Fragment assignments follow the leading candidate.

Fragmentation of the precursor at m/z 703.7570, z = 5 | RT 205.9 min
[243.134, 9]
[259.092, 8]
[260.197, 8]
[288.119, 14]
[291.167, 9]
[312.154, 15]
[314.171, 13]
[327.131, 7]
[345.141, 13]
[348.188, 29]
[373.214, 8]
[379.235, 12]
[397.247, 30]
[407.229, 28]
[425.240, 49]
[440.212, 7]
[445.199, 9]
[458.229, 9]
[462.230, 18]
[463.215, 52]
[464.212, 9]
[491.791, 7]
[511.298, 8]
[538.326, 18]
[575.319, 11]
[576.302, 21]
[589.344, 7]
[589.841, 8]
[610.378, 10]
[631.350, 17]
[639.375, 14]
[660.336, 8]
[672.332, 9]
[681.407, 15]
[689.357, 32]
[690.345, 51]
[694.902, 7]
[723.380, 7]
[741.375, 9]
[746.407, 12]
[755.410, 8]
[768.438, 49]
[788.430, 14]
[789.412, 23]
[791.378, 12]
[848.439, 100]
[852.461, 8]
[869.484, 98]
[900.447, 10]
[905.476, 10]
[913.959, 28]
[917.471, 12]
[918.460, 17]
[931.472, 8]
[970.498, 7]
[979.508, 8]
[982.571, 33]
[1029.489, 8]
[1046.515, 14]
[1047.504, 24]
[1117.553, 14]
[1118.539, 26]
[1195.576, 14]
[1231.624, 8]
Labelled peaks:
y3: 291.167
y4: 348.188
y5: 463.215
y6: 576.302
y7: 690.345
y8: 789.412
y9: 918.460
y10: 1047.504
y11: 1118.539
y12: 1231.624
b4: 373.214
b12^2: 631.350
b14^2: 755.410
b16^2: 848.439
b17^2: 913.959
b18^2: 970.498
y5-18: 445.199
y7-18: 672.332
y9-18: 900.447
y10-18: 1029.489
b14-18^2: 746.407
int. EL: 243.134
int. EE: 259.092
int. TAD: 288.119
int. AEL: 314.171
int. GSAE: 345.141
Likeliest peptide: TIGTKPVAHIDQFTADMLGSAELAEEVNLN[+0.9840]GSGK [moderate, 80%]; else TIGTKPVAHIDQFTADMLGSAELAEEVN[+0.9840]LNGSGK [very weak, 5%]
Same sequence; the site is what is uncertain.
Taxon: Homo sapiens

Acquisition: Species: Homo sapiens. Recorded for this sample: material: cell line; strain: OVCAR5. The protease used was trypsin. Fragmentation = HCD.